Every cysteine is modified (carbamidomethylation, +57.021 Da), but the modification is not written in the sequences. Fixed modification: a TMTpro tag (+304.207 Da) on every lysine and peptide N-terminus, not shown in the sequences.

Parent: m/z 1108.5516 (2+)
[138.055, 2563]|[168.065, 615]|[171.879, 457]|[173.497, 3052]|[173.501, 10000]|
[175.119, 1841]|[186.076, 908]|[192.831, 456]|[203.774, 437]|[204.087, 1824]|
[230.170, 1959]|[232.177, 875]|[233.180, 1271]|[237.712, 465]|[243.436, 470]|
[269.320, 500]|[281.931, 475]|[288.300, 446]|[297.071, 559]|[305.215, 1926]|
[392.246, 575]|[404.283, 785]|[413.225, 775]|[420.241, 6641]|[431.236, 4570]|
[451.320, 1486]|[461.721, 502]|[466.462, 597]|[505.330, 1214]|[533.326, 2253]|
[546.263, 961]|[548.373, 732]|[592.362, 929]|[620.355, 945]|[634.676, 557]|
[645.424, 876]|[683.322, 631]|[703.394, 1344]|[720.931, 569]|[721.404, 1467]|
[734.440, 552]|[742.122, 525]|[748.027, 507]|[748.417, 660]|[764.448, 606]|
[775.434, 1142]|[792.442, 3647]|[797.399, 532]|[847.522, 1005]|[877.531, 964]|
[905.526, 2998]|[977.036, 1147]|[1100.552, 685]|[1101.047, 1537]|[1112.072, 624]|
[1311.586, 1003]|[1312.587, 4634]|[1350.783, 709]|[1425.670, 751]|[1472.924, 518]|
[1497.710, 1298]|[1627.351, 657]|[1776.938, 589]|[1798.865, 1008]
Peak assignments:
175.119,y1
431.236,y3
546.263,y4
683.322,y5
1311.586,y11
420.241,b1
533.326,b2
620.355,b3
721.404,b4
792.442,b5
905.526,b6
413.225,y3-18
703.394,b4-18
392.246,a1
505.330,a2
592.362,a3
764.448,a5
877.531,a6
305.215,whole tag
Proposed peptide: DLSTALPSGQVCHDQQR, almost certain, 99%
PTMs: only the fixed ones | Precursor error: -4.0 ppm | Intensity explained: 40% | Bond coverage: 10 of 16 | Measured neutral mass: 2215.089 Da | Residues the ladder does not order: P7-C12

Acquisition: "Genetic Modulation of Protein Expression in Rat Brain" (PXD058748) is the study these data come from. The sample derives from Rattus norvegicus. Protein digestion was performed with trypsin. Data were collected with HCD fragmentation on Orbitrap Fusion.